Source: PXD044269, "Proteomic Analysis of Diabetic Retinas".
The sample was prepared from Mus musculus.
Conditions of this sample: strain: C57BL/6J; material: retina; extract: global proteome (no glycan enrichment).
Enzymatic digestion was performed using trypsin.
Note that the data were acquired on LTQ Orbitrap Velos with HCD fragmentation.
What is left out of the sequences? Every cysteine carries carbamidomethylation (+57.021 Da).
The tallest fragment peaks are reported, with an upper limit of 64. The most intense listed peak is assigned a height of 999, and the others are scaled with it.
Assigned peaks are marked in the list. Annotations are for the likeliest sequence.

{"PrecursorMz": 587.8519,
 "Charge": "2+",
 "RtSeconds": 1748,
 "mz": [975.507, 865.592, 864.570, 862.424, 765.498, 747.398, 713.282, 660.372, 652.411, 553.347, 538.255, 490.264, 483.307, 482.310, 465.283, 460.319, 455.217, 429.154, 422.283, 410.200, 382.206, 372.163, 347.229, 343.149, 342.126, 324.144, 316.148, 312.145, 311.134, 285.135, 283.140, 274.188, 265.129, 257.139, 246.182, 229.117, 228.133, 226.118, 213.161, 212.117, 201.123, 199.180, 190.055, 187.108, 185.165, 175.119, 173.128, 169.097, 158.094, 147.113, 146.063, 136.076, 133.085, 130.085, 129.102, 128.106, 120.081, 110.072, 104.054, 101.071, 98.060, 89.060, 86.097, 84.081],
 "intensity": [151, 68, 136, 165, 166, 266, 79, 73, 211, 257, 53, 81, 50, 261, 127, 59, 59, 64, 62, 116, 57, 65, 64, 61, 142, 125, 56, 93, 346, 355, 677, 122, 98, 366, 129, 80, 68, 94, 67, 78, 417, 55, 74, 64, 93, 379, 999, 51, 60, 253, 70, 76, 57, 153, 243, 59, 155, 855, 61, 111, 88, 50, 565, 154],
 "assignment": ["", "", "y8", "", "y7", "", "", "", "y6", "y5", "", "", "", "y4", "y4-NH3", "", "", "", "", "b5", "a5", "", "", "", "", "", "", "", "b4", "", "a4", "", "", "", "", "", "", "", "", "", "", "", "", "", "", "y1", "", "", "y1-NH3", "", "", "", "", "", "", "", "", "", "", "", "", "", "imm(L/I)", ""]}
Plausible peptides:
1. GD(-h2o)GVVLVAPPLR (good)
PTMs: dehydration on D2; Molecular formula: C54H91N15O14; Backbone bonds with an ion: 6 of 11; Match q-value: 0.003; Order not fixed by the main ion series: G1-V4, P9-L11